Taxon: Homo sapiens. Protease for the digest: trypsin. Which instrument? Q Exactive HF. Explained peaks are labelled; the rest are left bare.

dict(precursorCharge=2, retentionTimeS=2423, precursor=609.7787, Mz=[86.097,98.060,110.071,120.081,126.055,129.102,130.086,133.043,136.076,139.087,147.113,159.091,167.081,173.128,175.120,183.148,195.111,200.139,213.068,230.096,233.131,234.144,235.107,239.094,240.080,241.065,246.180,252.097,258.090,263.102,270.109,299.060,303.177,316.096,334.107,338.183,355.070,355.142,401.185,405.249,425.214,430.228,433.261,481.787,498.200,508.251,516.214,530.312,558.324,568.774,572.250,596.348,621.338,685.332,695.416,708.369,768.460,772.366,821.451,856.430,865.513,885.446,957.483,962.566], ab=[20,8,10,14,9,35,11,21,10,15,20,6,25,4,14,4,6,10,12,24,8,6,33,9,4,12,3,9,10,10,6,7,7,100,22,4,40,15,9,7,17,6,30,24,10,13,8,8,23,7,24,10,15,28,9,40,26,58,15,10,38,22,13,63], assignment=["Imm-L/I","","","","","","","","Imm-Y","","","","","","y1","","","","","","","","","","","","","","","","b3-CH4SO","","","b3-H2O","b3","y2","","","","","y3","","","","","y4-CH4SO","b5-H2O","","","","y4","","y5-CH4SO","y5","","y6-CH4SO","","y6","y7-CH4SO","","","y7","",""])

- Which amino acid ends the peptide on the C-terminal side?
  Arginine, i.e. R.

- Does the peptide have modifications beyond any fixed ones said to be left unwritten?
  Yes. On the peptide: oxidation on M3 and oxidation on M7.

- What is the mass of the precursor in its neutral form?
  With 1.00728 as the proton mass, (m/z − 1.00728) × 2 = 1217.543 Da.

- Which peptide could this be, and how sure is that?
  - EGM[Oxidation]LSIM[Oxidation]SYR 99%
Another precursor seems to contribute: C[Carbamidomethyl]PPPPLPINSK (2+), giving y1 147.113, y2 234.144, b2 258.090, b3 355.142, y5 558.324, y7 768.460, y8 865.513, y9 962.566